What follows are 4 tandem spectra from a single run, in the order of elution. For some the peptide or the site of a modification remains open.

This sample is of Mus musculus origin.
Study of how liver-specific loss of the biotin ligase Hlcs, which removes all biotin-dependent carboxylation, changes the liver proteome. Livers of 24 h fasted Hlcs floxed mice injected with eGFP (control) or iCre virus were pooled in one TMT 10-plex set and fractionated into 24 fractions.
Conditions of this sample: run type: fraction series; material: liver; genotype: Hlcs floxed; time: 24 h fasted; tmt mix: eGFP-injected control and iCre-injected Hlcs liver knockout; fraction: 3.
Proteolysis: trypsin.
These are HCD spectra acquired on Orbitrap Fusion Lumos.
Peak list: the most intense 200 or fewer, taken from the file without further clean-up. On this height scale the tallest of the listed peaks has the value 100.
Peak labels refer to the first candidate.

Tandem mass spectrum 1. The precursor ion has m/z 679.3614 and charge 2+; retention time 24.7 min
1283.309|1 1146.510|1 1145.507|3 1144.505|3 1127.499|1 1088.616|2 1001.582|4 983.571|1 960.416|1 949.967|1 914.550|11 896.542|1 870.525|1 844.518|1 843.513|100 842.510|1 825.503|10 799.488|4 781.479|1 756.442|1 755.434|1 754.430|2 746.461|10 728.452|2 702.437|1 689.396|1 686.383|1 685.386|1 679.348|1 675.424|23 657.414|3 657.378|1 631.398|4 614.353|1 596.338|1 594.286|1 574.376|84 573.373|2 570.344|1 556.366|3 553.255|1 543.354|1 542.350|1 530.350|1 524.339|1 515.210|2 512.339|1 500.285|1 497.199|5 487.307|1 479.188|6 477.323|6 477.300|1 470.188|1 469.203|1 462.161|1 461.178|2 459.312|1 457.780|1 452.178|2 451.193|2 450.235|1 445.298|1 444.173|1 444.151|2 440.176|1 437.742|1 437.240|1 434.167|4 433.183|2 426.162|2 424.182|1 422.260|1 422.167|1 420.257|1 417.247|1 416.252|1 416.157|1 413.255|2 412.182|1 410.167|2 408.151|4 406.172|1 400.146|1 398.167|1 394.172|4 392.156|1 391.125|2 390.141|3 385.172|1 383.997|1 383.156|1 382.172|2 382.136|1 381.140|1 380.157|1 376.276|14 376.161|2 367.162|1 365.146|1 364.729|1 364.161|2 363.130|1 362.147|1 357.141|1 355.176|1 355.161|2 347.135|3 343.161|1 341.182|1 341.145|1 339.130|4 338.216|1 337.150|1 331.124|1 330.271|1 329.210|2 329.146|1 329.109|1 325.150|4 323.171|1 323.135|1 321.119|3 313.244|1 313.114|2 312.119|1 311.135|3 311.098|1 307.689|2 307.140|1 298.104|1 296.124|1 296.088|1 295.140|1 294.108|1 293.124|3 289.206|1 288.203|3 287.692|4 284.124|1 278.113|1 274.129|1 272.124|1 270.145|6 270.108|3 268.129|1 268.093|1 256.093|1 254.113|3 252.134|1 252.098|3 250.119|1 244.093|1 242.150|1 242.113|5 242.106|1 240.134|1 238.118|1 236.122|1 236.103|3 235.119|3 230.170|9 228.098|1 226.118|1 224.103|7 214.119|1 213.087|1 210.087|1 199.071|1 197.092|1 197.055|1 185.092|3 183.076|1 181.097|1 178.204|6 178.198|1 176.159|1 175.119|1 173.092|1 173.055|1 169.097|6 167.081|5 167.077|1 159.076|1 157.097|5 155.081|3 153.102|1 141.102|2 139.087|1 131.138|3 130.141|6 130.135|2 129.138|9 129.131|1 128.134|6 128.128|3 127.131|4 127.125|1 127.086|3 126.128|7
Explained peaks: reporter ion at 126.128, int. GP-28 at 127.086, reporter ion at 127.125, reporter ion at 127.131, reporter ion at 128.128, reporter ion at 128.134, reporter ion at 129.131, reporter ion at 129.138, reporter ion at 130.135, reporter ion at 130.141, reporter ion at 131.138, int. AP-28 at 141.102, int. GP at 155.081, int. PS-28 at 157.097, int. SA at 159.076, int. PS-18 at 167.081, int. AP at 169.097, b2 at 173.055, int. AT at 173.092, int. PS at 185.092, intact tag at 230.170, int. APA at 240.134, a3 at 242.113, b3-18 at 252.098, int. PAT-18 at 252.134, int. PSS-18 at 254.113, b3 at 270.108, int. PAT at 270.145, int. PSS at 272.124, a4 at 329.146, b4-18 at 339.130, int. APAT at 341.182, int. PSSA at 343.161, b4 at 357.141, y1 at 376.276, y6-18^2 at 413.255, y6^2 at 422.260, b5-18 at 426.162, b5 at 444.173, y7^2 at 457.780, y2-18 at 459.312, y2 at 477.323, b6-18 at 497.199, b6 at 515.210, y3-18 at 556.366, y3 at 574.376, y4-18 at 657.414, y4 at 675.424, y5-18 at 728.452, y5 at 746.461, y6-18 at 825.503, y6 at 843.513, y6 iso1 at 844.518, y7-18 at 896.542, y7 at 914.550, y8-18 at 983.571, y8 at 1001.582, y9 at 1088.616
Proposed peptides:
- DGPSSAPATPTK[TMT6plex] (prob. 99%)

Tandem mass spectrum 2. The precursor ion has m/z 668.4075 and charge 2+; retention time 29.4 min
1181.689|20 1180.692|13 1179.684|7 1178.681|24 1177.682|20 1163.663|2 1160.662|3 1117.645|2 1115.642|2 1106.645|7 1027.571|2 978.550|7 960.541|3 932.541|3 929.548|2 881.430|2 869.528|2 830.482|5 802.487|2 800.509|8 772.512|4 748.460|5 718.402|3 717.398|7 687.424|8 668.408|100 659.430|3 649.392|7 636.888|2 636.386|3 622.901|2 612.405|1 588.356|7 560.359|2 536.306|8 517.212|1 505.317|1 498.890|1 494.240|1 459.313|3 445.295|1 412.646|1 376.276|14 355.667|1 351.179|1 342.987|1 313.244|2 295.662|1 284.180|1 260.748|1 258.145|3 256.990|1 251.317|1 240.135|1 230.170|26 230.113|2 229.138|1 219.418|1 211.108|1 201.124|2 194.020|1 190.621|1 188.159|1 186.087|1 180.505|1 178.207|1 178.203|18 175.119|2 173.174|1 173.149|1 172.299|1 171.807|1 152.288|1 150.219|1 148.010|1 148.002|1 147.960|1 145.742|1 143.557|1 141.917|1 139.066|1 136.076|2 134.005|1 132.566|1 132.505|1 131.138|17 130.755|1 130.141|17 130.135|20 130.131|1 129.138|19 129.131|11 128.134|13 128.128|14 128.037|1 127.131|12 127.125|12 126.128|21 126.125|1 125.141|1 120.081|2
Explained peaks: reporter ion at 126.125, reporter ion at 126.128, reporter ion at 127.125, reporter ion at 127.131, reporter ion at 128.128, reporter ion at 128.134, reporter ion at 129.131, reporter ion at 129.138, reporter ion at 130.131, reporter ion at 130.135, reporter ion at 130.141, reporter ion at 131.138, intact tag at 230.170, y1 at 376.276, b2 at 459.313, y2 at 536.306, a3 at 560.359, b3 at 588.356, y3 at 649.392, a4 at 659.430, p^2 at 668.408, b4 at 687.424, y4 at 748.460, a5 at 772.512, b5 at 800.509, a6 at 932.541, b6 at 960.541, y6 at 978.550
Proposed peptides:
- K[TMT6plex]TEVLC[Carbamidomethyl]K[TMT6plex] (prob. 65%)
- [TMT6plex]-KTEVLC[Carbamidomethyl]K[TMT6plex] (prob. 15%)
These differ only in where the modification sits.

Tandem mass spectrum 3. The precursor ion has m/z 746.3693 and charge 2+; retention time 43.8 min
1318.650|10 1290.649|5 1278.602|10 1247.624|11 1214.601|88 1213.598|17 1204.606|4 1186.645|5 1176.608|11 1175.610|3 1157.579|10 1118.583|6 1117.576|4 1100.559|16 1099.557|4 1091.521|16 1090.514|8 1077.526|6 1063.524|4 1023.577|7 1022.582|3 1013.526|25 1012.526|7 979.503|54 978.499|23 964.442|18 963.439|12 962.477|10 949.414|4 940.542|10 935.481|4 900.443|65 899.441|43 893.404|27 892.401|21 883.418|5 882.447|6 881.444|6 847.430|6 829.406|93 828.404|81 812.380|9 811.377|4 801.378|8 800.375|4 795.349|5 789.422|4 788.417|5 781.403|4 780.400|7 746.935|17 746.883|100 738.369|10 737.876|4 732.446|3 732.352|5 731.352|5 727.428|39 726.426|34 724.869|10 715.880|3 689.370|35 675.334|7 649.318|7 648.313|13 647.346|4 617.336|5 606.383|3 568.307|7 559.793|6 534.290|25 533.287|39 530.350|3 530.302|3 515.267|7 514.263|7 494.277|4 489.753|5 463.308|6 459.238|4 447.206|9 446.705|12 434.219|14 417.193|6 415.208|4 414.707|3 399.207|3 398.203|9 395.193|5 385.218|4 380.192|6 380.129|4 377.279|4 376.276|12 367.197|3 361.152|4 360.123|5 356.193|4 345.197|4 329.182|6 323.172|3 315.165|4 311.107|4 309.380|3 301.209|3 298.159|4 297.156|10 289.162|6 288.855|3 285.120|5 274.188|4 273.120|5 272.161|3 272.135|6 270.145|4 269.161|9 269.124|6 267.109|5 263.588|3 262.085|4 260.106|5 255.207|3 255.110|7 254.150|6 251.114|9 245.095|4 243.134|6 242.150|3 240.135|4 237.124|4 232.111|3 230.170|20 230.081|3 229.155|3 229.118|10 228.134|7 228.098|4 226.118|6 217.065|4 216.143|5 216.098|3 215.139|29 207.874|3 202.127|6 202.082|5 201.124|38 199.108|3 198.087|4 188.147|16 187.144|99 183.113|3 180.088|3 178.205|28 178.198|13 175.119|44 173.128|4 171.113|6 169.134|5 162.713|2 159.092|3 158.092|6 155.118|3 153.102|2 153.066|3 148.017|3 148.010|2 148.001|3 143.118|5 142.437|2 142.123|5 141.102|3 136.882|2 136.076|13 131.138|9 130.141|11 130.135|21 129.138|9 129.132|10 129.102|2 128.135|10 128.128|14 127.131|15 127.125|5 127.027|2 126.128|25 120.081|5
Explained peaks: reporter ion at 126.128, reporter ion at 127.125, reporter ion at 127.131, reporter ion at 128.128, reporter ion at 128.135, reporter ion at 129.132, reporter ion at 129.138, reporter ion at 130.135, reporter ion at 130.141, reporter ion at 131.138, y1-17 at 158.092, y1 at 175.119, a2 at 187.144, a2 iso1 at 188.147, int. GGS at 202.082, b2 at 215.139, b2 iso1 at 216.143, int. LGG at 228.134, b3-18 at 254.150, b3 at 272.161, y2 at 274.188, int. LGGS at 315.165, b4 at 329.182, int. PM[Oxidation]D at 360.123, b5-18 at 398.203, b5-18 iso1 at 399.207, y7-64^2 at 414.707, y3-17 at 417.193, y3 at 434.219, y7^2 at 446.705, y7^2 iso1 at 447.206, y4 at 533.287, y4 iso1 at 534.290, y5 at 648.313, y5 iso1 at 649.318, y6-64 at 731.352, y6-64 iso1 at 732.352, y6 at 795.349, y7-64 at 828.404, y7 at 892.401, y8-64 at 899.441, y8 at 963.439, y9-64 at 1012.526, y10-64 at 1099.557, y12-64 at 1213.598
Proposed peptides:
- TLGGSIAPM[Oxidation]DVC[Carbamidomethyl]VR (prob. 98%)

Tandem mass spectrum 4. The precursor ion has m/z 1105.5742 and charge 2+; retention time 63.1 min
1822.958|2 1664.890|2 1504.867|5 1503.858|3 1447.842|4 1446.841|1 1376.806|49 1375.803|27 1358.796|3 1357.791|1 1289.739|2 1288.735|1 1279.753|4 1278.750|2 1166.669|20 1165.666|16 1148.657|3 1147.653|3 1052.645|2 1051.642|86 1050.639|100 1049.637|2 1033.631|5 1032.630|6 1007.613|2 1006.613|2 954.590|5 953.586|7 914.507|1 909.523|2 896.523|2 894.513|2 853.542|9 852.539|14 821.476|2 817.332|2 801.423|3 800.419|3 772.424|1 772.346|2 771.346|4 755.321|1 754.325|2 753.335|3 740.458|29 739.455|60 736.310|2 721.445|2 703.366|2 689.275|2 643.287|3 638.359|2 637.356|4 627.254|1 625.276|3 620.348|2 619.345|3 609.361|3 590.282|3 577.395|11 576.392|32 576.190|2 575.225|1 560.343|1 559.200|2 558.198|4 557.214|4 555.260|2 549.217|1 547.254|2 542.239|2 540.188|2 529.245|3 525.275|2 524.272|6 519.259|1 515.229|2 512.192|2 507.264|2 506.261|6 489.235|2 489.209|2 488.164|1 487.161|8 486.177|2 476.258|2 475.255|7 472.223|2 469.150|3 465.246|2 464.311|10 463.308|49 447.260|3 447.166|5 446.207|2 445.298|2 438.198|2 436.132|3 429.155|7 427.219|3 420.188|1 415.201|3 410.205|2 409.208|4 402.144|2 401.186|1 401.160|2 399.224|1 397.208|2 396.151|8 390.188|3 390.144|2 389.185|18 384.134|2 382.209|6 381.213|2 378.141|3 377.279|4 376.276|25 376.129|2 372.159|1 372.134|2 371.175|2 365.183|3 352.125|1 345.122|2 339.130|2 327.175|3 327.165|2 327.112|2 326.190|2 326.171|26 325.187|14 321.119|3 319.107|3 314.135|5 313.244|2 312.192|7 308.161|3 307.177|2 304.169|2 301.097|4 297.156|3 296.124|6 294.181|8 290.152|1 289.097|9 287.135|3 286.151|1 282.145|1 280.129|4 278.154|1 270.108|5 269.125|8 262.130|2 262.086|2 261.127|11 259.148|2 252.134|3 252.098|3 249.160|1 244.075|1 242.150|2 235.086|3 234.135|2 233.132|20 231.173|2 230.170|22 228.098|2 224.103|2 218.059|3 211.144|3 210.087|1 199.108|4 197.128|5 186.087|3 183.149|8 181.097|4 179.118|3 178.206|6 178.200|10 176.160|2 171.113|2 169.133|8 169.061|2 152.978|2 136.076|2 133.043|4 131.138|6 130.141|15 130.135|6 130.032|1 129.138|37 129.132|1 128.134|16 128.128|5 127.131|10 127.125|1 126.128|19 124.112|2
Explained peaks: reporter ion at 126.128, reporter ion at 127.125, reporter ion at 127.131, reporter ion at 128.128, reporter ion at 128.134, reporter ion at 129.132, reporter ion at 129.138, reporter ion at 130.135, reporter ion at 130.141, reporter ion at 131.138, imm. C(cam) at 133.043, imm. Y at 136.076, int. PT-28 at 171.113, int. PT-18 at 181.097, int. PI-28 at 183.149, int. QG at 186.087, b2-64 at 197.128, int. PT at 199.108, int. PI at 211.144, int. C[Carbamidomethyl]G at 218.059, intact tag at 230.170, intact tag iso1 at 231.173, a2 at 233.132, a2 iso1 at 234.135, int. LQ at 242.150, int. TC[Carbamidomethyl]-18 at 244.075, b2 at 261.127, int. TC[Carbamidomethyl] at 262.086, b2 iso1 at 262.130, int. QGT-18 at 269.125, int. QGT at 287.135, int. C[Carbamidomethyl]GA at 289.097, int. PTI-18 at 294.181, int. DPT-18 at 296.124, int. GTC[Carbamidomethyl]-18 at 301.097, int. PTI at 312.192, int. DPT at 314.135, int. GTC[Carbamidomethyl] at 319.107, b3-64 at 325.187, int. PID at 326.171, b3-64 iso1 at 326.190, b3-18 at 371.175, b3-17 at 372.159, int. GTC[Carbamidomethyl]G at 376.129, y1 at 376.276, y1 iso1 at 377.279, b4-64 at 382.209, b3 at 389.185, int. TC[Carbamidomethyl]GA at 390.144, b3 iso1 at 390.188, int. APID at 397.208, int. IDPT at 427.219, y2-18 at 445.298, b4 at 446.207, int. QGTC[Carbamidomethyl] at 447.166, y2 at 463.308, y2 iso1 at 464.311, int. PTIY at 475.255, int. PTIY iso1 at 476.258, a5 at 519.259, int. PIDPT at 524.272, int. PIDPT iso1 at 525.275, b5-18 at 529.245, b5 at 547.254, y3 at 576.392, y3 iso1 at 577.395, int. PIDPTI at 637.356, int. PIDPTI iso1 at 638.359, b6-64 at 643.287, b6-18 at 689.275, y4-18 at 721.445, y4 at 739.455, y4 iso1 at 740.458, b8-64 at 771.346, b8-64 iso1 at 772.346, b8-18 at 817.332, y5 at 852.539, y5 iso1 at 853.542, y6 at 953.586, y6 iso1 at 954.590, y7-18 at 1032.630, y7-18 iso1 at 1033.631, y7 at 1050.639, y7 iso1 at 1051.642, y7 iso2 at 1052.645, y8-18 at 1147.653, y8-18 iso1 at 1148.657, y8 at 1165.666, y8 iso1 at 1166.669, y9 at 1278.750, y10-18 at 1357.791, y10 at 1375.803, y11 at 1446.841, y12 at 1503.858, y12 iso1 at 1504.867
Proposed peptides:
- M[Oxidation]LQGTC[Carbamidomethyl]GAPIDPTIYLSK[TMT6plex] (prob. 99%)